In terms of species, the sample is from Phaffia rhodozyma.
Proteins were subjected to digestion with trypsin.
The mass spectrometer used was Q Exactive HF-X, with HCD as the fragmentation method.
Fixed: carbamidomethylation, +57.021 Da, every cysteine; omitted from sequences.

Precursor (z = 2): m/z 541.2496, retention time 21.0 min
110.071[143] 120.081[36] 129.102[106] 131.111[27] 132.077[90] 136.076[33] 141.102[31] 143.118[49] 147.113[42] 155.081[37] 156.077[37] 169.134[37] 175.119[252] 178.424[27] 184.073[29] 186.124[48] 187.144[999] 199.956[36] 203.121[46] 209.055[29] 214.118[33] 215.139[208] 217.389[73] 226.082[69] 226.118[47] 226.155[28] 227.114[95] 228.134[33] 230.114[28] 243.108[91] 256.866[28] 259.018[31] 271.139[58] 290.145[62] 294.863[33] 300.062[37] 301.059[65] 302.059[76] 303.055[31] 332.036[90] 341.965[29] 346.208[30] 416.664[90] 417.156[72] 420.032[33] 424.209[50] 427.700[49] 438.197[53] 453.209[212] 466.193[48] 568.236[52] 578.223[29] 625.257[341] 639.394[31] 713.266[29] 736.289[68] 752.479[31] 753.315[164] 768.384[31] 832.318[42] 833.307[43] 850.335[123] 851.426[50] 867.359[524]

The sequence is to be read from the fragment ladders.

For precursor m/z 541.2496 and charge 2+: neutral mass 1080.485 Da.

Starting from water plus a proton (19.018), the y series reads from the C-terminus:
y1 175.119: +156.101 = R
y2 290.145: +115.026 = D
y3 453.209: +163.064 = Y
y4 568.236: +115.027 = D
y5 625.257: +57.021 = G
y6 753.315: +128.058 = Q
y7 867.359: +114.044 = N
From the end of the y ladder to the whole peptide (MH+): 214.13 = tentatively L/I + T, order unknown

Combined: <gap 214.13>NQGDYDR. These steps give only the mass of each gap.

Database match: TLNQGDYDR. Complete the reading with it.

214.13: TL, 214.132 by calculation
The whole peptide comes to 1080.484 Da, against 1080.485 measured.

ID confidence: 99%
Assigned peaks: 136.076: Y immonium, 175.119: y1, 187.144: a2, 215.139: b2, 228.134: internal-LN, 243.108: internal-NQ, 290.145: y2, 453.209: y3, 568.236: y4, 625.257: y5, 736.289: y6-NH3, 753.315: y6, 850.335: y7-NH3, 867.359: y7